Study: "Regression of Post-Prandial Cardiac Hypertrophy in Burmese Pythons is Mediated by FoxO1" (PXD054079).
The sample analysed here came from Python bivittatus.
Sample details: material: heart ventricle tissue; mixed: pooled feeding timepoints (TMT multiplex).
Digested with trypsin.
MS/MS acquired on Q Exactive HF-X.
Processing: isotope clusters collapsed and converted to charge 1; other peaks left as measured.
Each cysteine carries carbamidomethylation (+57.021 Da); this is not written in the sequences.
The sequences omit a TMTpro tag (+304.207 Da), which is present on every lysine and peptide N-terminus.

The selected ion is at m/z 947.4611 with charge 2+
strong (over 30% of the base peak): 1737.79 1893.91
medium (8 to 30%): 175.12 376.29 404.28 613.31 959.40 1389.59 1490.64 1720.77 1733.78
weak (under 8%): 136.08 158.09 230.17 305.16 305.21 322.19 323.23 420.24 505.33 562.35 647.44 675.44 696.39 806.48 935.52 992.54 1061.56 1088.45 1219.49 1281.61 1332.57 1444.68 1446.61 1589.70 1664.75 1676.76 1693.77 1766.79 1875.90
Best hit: VTGLMEGCEYQFR - near certain
Elemental formula: C76[13C]7H129N19[15N]2O25S2
Calculated monoisotopic mass: 1892.9085 Da
Precursor error: -0.5 ppm
Protein: Titin (TTN, A0A9F5I8Y1)
Position in protein: 28596-28608
Species: Python bivittatus
Residues the ladder does not order: C8-E9
Peak assignments: immonium Y = 136.08 | y(1)-17 = 158.09 | y(1) = 175.12 | y(2)-17 = 305.16 | intact tag = 305.21 | y(2) = 322.19 | a(1) = 376.29 | b(1) = 404.28 | b(2) = 505.33 | b(3) = 562.35 | y(4) = 613.31 | a(4) = 647.44 | b(4) = 675.44 | b(5) = 806.48 | b(6) = 935.52 | y(7) = 959.40 | b(7) = 992.54 | y(8) = 1088.45 | y(9) = 1219.49 | b(9) = 1281.61 | y(10) = 1332.57 | y(11) = 1389.59 | b(10) = 1444.68 | y(12) = 1490.64 | precursor = 1893.91